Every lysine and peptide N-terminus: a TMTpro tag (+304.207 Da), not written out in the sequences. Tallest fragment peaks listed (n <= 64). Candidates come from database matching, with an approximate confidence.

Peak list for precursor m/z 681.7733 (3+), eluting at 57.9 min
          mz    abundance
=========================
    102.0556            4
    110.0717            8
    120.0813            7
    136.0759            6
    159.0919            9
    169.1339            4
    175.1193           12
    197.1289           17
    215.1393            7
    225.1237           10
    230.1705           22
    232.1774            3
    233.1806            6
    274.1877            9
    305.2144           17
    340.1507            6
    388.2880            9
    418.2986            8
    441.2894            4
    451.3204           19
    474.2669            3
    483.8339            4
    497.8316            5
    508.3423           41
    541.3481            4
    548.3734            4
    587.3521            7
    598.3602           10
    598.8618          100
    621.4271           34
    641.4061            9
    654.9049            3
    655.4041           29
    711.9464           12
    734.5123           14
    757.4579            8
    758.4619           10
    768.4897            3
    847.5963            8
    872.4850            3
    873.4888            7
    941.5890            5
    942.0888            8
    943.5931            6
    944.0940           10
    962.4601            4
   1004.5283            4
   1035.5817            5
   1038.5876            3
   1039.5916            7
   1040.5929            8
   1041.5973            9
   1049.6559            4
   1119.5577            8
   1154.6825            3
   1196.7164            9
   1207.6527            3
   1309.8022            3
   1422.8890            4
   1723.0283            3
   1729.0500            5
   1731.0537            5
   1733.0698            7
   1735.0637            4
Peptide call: KSGLSDIILGK (99%)
Precursor mass error: +2.9 ppm | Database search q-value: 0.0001 | Residues whose order the peaks leave open: K1-G3
Identified fragments:
- intact tag, 305.2144
- b3++, 441.2894
- y1, 451.3204
- b4++, 497.8316
- y2, 508.3423
- b5++, 541.3481
- b6++, 598.8618
- y3, 621.4271
- b7++, 655.4041
- b8++, 711.9464
- y4, 734.5123
- b9++, 768.4897
- y5, 847.5963
- y7, 1049.6559
- b6, 1196.7164
- b7, 1309.8022
- b8, 1422.8890

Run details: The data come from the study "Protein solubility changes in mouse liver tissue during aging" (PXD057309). Biological source: Mus musculus. Liver fractions run on short gels, in-gel trypsin digestion, TMT 18-plex labelling, pooled, basic pH reverse-phase offline fractionation, nano C18 acidic LC-MS/MS (90 min) in data-dependent HCD mode. Sample details: run type: fraction series; material: liver; fraction: 15. The protein sample was treated with trypsin for digestion. Setup: Orbitrap Exploris 480, HCD.